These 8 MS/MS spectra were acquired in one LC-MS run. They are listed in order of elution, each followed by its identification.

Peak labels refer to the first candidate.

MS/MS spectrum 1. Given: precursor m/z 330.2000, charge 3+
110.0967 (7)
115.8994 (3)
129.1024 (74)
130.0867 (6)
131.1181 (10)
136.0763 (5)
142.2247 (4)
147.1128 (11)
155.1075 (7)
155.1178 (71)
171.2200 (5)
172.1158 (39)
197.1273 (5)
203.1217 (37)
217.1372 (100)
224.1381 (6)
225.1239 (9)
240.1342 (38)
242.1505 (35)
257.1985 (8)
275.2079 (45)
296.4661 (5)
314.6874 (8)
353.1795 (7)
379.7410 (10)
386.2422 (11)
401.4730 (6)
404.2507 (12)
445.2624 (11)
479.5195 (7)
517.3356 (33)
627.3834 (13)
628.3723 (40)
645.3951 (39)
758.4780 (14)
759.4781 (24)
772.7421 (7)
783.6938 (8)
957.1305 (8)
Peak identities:
- 147.1128: y1
- 275.2079: y2
- 404.2507: y3
- 517.3356: y4
- 645.3951: y5
- 758.4780: y6
- 379.7410: y6++
- 445.2624: y7++
- 129.1024: y1-H2O
- 130.0867: y1-NH3
- 257.1985: y2-H2O
- 386.2422: y3-H2O
- 627.3834: y5-H2O
- 628.3723: y5-NH3
- 314.6874: y5-NH3++
- 203.1217: a2
Likeliest peptide: VMLQLEKK, 0.99

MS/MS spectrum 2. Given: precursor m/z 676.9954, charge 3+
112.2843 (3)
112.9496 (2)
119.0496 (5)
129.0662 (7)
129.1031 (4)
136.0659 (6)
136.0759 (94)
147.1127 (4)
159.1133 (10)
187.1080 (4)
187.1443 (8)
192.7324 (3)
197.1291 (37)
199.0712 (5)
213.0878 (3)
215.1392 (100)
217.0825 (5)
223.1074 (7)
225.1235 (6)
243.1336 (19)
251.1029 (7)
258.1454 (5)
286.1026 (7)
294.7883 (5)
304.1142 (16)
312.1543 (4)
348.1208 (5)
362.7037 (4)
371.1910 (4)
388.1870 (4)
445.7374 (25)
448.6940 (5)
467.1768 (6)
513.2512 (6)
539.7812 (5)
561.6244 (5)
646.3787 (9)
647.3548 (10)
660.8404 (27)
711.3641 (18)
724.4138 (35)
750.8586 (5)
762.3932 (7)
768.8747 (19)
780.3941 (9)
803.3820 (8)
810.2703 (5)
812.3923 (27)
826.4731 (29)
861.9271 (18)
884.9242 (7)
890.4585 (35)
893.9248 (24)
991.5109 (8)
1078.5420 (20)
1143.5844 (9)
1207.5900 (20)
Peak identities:
- 147.1127: y1
- 646.3787: y5
- 890.4585: y7
- 445.7374: y7++
- 991.5109: y8
- 1078.5420: y9
- 539.7812: y9++
- 1207.5900: y10
- 660.8404: y11++
- 711.3641: y12++
- 768.8747: y13++
- 812.3923: y14++
- 893.9248: y15++
- 243.1336: b2
- 129.1031: y1-H2O
- 258.1454: y2-H2O
- 1143.5844: y10-CH4SO
- 780.3941: y14-CH4SO++
- 803.3820: y14-H2O++
- 861.9271: y15-CH4SO++
- 884.9242: y15-H2O++
- 225.1235: b2-H2O
- 388.1870: b3-H2O
- 215.1392: a2
- 199.0712: internal-DT-H2O
- 217.0825: internal-DT
- 223.1074: internal-YS-CO
- 251.1029: internal-YS
- 286.1026: internal-SDT-H2O
- 304.1142: internal-SDT
- 467.1768: internal-YSDT
- 136.0759: Imm-Y
Likeliest peptide: EIYSDTLESTPM[Oxidation]LEKEK, 0.99

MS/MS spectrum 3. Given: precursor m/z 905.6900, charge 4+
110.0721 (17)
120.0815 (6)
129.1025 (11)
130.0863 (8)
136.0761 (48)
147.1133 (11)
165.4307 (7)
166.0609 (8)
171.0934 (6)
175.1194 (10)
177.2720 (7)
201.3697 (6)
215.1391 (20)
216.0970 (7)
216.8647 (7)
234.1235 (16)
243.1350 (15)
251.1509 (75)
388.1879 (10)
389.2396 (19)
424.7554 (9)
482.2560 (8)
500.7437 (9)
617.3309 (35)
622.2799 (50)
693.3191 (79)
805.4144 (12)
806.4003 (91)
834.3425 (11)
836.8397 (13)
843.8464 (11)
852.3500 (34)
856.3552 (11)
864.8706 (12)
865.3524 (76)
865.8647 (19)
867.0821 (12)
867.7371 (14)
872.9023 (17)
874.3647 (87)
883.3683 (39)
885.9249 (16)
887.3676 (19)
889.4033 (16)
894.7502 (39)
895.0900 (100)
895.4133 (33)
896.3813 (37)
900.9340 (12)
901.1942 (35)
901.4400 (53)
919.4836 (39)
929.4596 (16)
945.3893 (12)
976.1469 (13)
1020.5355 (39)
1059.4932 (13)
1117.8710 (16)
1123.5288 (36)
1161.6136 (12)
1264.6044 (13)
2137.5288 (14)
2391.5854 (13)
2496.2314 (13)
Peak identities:
- 175.1194: y1
- 622.2799: y6
- 693.3191: y7
- 806.4003: y8
- 919.4836: y9
- 1020.5355: y10
- 885.9249: y16++
- 1123.5288: y29+++
- 251.1509: b2
- 867.0821: b21+++
- 976.1469: b24+++
- 216.0970: y4-NH3++
- 1059.4932: y19-NH3++
- 900.9340: precursor-H2O++++
- 901.1942: precursor-NH3++++
- 110.0721: Imm-H
- 120.0815: Imm-F
- 901.4400: precursor-NH3++++ 13C
Likeliest peptide: LHTFESHKDEIFQVHWSPHNETILASSGTDR as its M+1 isotope, 0.85

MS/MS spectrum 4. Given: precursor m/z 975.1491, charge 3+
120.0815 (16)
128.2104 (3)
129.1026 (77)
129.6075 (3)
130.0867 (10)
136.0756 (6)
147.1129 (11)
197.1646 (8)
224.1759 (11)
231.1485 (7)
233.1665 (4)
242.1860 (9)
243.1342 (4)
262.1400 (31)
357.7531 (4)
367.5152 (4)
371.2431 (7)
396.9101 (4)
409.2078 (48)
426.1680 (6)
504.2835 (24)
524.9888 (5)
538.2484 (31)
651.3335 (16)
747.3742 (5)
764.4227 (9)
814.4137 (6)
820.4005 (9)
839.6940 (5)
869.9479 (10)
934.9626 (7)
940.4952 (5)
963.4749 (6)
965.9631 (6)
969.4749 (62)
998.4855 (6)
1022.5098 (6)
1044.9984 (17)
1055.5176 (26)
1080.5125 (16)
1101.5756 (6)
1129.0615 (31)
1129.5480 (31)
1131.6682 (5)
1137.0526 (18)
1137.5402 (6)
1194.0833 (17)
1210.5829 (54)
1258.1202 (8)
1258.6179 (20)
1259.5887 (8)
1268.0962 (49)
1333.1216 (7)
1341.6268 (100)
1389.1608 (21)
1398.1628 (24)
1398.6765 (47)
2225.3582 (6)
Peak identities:
- 147.1129: y1
- 262.1400: y2
- 409.2078: y3
- 538.2484: y4
- 651.3335: y5
- 764.4227: y6
- 820.4005: y14++
- 869.9479: y15++
- 998.4855: y17++
- 1055.5176: y18++
- 1129.0615: y19++
- 1210.5829: y20++
- 1268.0962: y21++
- 1341.6268: y22++
- 1398.1628: y23++
- 242.1860: b2
- 504.2835: b4
- 814.4137: b6
- 965.9631: b15++
- 1044.9984: b17++
- 1080.5125: b18++
- 1137.0526: b19++
- 1258.1202: b21++
- 1389.1608: b23++
- 129.1026: y1-H2O
- 130.0867: y1-NH3
- 1259.5887: y21-NH3++
- 1333.1216: y22-NH3++
- 224.1759: b2-H2O
- 371.2431: b3-H2O
- 969.4749: precursor-NH3+++
- 243.1342: internal-LE
- 426.1680: internal-FDY
- 120.0815: Imm-F
- 136.0756: Imm-Y
- 1258.6179: b21++ 13C
- 1398.6765: y23++ 13C
Likeliest peptide: KLFDYFNQEVFRDNNGTALLEFDK, 0.99

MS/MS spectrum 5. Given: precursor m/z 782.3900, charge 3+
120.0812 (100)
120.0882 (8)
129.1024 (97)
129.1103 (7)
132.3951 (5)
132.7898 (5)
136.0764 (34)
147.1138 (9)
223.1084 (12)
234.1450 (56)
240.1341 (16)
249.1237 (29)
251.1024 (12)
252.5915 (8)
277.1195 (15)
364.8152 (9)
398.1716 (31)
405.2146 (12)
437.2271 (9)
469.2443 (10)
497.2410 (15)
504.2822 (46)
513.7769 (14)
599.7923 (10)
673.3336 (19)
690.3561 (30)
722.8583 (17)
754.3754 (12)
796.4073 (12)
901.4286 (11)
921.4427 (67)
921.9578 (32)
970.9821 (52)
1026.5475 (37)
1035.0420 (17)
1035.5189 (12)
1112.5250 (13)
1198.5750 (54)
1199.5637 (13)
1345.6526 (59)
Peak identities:
- 147.1138: y1
- 234.1450: y2
- 1026.5475: y8
- 513.7769: y8++
- 1198.5750: y10
- 599.7923: y10++
- 1345.6526: y11
- 673.3336: y11++
- 722.8583: y12++
- 796.4073: y13++
- 921.4427: y15++
- 970.9821: y16++
- 1035.0420: y17++
- 690.3561: y17+++
- 277.1195: b2
- 405.2146: b3
- 504.2822: b4
- 754.3754: b6
- 901.4286: b7
- 129.1024: y1-H2O
- 249.1237: a2
- 223.1084: internal-SY-CO
- 251.1024: internal-SY
- 398.1716: internal-SYF
- 497.2410: internal-VSYF
- 120.0812: Imm-F
- 136.0764: Imm-Y
Likeliest peptide: FEKVSYFVFGDFNFRLDSK, 0.99

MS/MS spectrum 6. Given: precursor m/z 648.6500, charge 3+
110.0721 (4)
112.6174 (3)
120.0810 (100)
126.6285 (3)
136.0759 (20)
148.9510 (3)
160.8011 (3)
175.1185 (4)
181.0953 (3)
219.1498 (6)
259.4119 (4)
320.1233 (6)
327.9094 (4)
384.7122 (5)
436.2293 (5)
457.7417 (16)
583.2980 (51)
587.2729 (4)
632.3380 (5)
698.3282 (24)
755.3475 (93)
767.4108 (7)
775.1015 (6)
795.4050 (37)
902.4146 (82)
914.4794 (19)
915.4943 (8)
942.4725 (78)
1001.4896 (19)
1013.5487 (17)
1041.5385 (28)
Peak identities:
- 175.1185: y1
- 436.2293: y3
- 583.2980: y4
- 698.3282: y5
- 755.3475: y6
- 902.4146: y7
- 1001.4896: y8
- 320.1233: internal-FGD
- 120.0810: Imm-F
- 136.0759: Imm-Y
Likeliest peptide: [Acetyl]-FEKVSYFVFGDFNFR, 0.99

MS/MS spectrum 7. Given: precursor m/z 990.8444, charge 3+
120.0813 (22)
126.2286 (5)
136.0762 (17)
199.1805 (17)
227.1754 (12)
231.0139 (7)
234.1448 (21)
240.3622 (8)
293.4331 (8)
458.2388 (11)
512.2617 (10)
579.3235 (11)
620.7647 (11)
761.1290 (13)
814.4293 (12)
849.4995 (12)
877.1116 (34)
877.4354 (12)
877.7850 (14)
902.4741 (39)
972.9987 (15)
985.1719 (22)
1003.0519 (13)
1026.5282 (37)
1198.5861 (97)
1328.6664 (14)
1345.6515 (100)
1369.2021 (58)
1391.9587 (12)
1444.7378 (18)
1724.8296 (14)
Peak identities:
- 234.1448: y2
- 1026.5282: y8
- 1198.5861: y10
- 1345.6515: y11
- 1444.7378: y12
- 877.1116: y21+++
- 227.1754: b2
- 902.4741: b7
- 972.9987: b16++
- 1369.2021: b22++
- 199.1805: a2
- 985.1719: precursor-NH3+++
- 120.0813: Imm-F
- 136.0762: Imm-Y
Likeliest peptide: IIDQRFEKVSYFVFGDFNFRLDSK, 0.90

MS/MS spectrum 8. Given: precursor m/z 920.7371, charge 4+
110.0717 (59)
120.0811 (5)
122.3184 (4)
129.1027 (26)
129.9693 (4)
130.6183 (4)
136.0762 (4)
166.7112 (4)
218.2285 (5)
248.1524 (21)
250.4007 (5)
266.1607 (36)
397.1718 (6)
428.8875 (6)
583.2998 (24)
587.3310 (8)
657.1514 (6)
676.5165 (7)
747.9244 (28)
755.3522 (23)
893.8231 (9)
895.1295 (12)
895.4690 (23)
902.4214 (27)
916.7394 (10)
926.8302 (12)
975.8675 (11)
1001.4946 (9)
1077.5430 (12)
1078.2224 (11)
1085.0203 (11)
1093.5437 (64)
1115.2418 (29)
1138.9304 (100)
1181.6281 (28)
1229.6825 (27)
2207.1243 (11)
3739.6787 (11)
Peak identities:
- 583.2998: y4
- 755.3522: y6
- 902.4214: y7
- 1001.4946: y8
- 1093.5437: y17++
- 895.1295: y21+++
- 1077.5430: y26+++
- 1115.2418: y27+++
- 1138.9304: y28+++
- 1181.6281: y29+++
- 266.1607: b2
- 747.9244: b13++
- 893.8231: b22+++
- 926.8302: b23+++
- 975.8675: b24+++
- 1085.0203: y17-NH3++
- 248.1524: b2-H2O
- 110.0717: Imm-H
- 120.0811: Imm-F
- 136.0762: Imm-Y
- 895.4690: y21+++ 13C
Likeliest peptide: HKALGYVLDRIIDQRFEKVSYFVFGDFNFR, 0.90

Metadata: Species sampled: Homo sapiens. Proteolysis: trypsin. The fragments were produced by HCD.